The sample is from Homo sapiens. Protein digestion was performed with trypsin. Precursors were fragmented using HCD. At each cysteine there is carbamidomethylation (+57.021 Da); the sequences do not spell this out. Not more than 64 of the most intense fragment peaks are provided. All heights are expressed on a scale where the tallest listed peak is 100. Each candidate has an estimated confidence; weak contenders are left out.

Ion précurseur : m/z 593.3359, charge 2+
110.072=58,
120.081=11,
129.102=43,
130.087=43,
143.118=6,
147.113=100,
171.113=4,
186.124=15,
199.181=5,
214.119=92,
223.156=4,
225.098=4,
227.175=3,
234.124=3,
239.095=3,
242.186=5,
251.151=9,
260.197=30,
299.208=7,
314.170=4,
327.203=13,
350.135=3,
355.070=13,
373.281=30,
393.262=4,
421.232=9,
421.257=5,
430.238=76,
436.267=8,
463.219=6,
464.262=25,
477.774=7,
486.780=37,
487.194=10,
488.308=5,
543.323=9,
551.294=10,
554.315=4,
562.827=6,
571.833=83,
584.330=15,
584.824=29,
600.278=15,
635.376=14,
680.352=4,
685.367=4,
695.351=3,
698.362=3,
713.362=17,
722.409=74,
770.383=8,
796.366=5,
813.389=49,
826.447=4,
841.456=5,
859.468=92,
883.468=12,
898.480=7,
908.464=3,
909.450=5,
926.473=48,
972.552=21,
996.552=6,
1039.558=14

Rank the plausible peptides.
1. (+43.01)-GLLHSFDLLK | confident

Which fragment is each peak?
110.072 (imm H) | 120.081 (imm F) | 129.102 (y1-18) | 130.087 (y1-17) | 147.113 (y1) | 186.124 (a2) | 199.181 (internal-LL-28) | 214.119 (b2) | 223.156 (internal-LH-28) | 225.098 (internal-HS) | 227.175 (internal-LL) | 242.186 (y2-18) | 251.151 (internal-LH) | 260.197 (y2) | 299.208 (a3) | 327.203 (b3) | 350.135 (internal-SFD) | 373.281 (y3) | 421.232 (y7-18^2+) | 430.238 (y7^2+) | 436.267 (a4) | 463.219 (internal-SFDL) | 464.262 (b4) | 477.774 (y8-18^2+) | 486.780 (y8^2+) | 487.194 (internal-HSFD) | 488.308 (y4) | 543.323 (y9^2+) | 551.294 (b5) | 584.330 (prec-18^2+) | 584.824 (prec-17^2+) | 635.376 (y5) | 680.352 (b6-18) | 698.362 (b6) | 722.409 (y6) | 813.389 (b7) | 841.456 (y7-18) | 859.468 (y7) | 898.480 (a8) | 908.464 (b8-18) | 926.473 (b8) | 972.552 (y8) | 1039.558 (b9)

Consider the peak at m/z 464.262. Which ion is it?
m/z 464.262 is assigned as b4, that is, the first 4 residues (GLLH), charge 1+.

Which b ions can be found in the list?
b2, b3, b4, b5, b6, b7, b8 and b9.